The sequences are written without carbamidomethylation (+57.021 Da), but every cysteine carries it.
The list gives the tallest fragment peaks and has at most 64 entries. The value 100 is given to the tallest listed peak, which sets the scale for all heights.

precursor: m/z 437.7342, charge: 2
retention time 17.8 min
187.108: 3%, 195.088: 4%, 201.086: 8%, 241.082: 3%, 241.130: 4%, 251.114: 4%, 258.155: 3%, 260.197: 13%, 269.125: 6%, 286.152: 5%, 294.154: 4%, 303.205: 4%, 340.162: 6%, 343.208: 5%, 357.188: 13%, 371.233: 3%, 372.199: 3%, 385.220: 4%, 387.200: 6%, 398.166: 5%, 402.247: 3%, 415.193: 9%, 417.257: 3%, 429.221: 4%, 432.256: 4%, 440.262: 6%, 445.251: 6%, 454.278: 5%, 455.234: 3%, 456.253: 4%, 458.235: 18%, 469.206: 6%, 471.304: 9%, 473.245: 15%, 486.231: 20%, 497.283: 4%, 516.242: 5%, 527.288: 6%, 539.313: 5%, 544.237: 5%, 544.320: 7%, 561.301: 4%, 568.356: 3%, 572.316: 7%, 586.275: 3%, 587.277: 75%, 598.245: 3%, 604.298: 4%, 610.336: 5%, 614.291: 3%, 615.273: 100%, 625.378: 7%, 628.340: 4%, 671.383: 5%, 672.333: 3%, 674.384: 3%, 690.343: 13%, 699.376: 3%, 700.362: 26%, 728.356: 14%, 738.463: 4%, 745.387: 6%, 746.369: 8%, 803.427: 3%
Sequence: AEREELK (low) or AEREEIK (low)
Neutral mass: 873.454 Da
Labelled peaks (top candidate): 201.086 = b(2) | 260.197 = y(2) | 340.162 = b(3)-NH3 | 357.188 = b(3) | 371.233 = y(3)-H2O | 415.193 = ERE internal | 429.221 = precursor-NH3²⁺ | 458.235 = a(4) | 469.206 = b(4)-NH3 | 486.231 = b(4) | 544.237 = EREE internal | 587.277 = a(5) | 598.245 = b(5)-NH3 | 615.273 = b(5) | 674.384 = y(5) | 700.362 = a(6) | 728.356 = b(6) | 803.427 = y(6)

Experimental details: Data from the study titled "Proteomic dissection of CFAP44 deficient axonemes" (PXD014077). Sample from Leishmania mexicana MHOM/GT/2001/U1103. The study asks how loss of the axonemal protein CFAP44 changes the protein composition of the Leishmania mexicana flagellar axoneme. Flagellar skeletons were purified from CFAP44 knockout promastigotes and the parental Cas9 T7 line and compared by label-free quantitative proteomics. The enzyme used for digestion was trypsin. Instrument and fragmentation method: Q Exactive, HCD.